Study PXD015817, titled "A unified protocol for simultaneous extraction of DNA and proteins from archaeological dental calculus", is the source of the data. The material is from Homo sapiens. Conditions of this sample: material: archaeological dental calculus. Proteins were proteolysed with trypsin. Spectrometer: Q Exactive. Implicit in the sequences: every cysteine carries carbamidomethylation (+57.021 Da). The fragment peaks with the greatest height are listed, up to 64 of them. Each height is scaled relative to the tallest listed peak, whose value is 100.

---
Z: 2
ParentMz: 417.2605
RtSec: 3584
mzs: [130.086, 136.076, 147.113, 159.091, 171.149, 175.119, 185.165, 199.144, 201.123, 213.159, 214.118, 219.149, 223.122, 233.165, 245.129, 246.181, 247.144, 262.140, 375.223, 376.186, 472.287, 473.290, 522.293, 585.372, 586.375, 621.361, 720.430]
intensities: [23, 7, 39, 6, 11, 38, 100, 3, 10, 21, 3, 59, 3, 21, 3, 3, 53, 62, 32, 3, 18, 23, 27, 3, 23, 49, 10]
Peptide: VIVFLN[Deamidated]K (tentative) or VIVFIN[Deamidated]K (tentative)
The I/L forms fit the peaks equally well.
Interpreted peaks (best match):
y1 147.113
y2 262.140
y3 375.223
y4 522.293
y5 621.361
b2 213.159
y1-17 130.086
a2 185.165
int VF-28 219.149
int VF 247.144
int FLN[Deamidated] 376.186